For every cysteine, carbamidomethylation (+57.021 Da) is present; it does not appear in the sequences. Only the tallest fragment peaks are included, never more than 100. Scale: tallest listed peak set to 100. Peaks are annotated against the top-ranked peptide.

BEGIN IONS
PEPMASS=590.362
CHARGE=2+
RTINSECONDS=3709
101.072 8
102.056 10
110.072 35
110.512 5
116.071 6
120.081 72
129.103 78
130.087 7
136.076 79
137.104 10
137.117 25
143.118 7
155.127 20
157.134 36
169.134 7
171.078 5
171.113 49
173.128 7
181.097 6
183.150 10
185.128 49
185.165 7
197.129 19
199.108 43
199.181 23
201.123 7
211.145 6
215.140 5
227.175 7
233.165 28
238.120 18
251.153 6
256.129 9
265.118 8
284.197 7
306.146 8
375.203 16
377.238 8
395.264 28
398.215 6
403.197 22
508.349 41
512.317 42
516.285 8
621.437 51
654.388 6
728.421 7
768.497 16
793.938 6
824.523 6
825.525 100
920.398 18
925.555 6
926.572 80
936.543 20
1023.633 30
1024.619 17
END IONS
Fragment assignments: 120.081 immonium F; 129.103 a2; 169.134 internal VP-CO; 171.113 internal PT-CO; 181.097 internal PT-H2O; 183.150 internal LP-CO; 185.128 y1; 197.129 internal VP; 199.108 internal PT; 199.181 internal IL-CO; 211.145 internal LP; 227.175 internal IL; 238.120 internal PTG-H2O; 256.129 internal PTG; 306.146 internal TGF; 395.264 y3; 403.197 internal PTGF; 508.349 y4; 512.317 y9++; 516.285 internal PTGFI; 621.437 y5; 768.497 y6; 825.525 y7; 926.572 y8; 1023.633 y9
Top candidate: GVPTGFILPIR(+10)
Assignment confidence: 0.99
Alternatives: nothing close
Calculated monoisotopic mass: 1178.7051 Da | Matched intensity: 65% | Backbone bonds with an ion: 8 of 10 | Order not shown by the fragments: G1-V2, P9-I10

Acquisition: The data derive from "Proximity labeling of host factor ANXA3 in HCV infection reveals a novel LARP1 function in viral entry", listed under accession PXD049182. Recorded for this sample: organism: Homo sapiens; hepatitis C virus; strain: Huh7.5; material: cell lysate streptavidin pull-down; extract: biotinylated proteins, streptavidin enrichment, in-gel trypsin digest. enzyme=trypsin. Spectra were recorded on Q Exactive using HCD fragmentation.